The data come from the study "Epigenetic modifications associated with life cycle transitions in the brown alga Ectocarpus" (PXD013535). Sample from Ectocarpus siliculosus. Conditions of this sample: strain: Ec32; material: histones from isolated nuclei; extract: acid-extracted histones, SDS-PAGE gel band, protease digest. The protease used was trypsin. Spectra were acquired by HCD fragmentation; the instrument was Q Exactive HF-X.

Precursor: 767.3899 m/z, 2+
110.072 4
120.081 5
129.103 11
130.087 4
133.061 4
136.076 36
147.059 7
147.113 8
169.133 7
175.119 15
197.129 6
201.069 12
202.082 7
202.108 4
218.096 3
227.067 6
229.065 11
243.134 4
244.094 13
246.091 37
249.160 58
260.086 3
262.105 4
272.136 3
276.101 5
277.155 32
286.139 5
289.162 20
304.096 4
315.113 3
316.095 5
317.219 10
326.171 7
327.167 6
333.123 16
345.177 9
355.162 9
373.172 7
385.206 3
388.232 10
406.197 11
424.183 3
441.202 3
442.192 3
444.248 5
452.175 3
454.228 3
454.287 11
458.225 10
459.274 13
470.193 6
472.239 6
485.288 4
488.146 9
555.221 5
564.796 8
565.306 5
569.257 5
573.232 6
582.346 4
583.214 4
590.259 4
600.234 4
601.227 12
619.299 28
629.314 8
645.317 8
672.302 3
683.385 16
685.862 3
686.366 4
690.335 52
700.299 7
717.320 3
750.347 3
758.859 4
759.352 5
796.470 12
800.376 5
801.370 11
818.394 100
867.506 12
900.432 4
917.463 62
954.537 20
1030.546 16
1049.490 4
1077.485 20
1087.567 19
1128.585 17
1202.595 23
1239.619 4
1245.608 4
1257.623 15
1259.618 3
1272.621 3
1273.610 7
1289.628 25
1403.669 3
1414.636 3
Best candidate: YLEC[Propionamide]SALTQHGLK, probability 0.90
Modified residues: propionamide on C4
Chemical formula: C67H108N18O21S
Source protein: RAC, RHO family GTPase (RAC, D8LIW3)
Order not shown by the fragments: T8-H10, G11-L12
Assigned peaks: 110.07 = immonium H | 129.10 = y1-18 | 130.09 = y1-17 | 136.08 = immonium Y | 147.11 = y1 | 249.16 = a2 | 277.16 = b2 | 315.11 = C[Propionamide]SA-18 internal | 317.22 = y3 | 333.12 = C[Propionamide]SA internal | 406.20 = b3 | 564.80 = y10(2+) | 565.31 = y5-17 | 629.31 = y11(2+) | 683.39 = y6 | 685.86 = y12(2+) | 686.37 = y12(2+) iso1 | 796.47 = y7 | 867.51 = y8 | 954.54 = y9 | 1128.59 = y10 | 1239.62 = y11-18 | 1257.62 = y11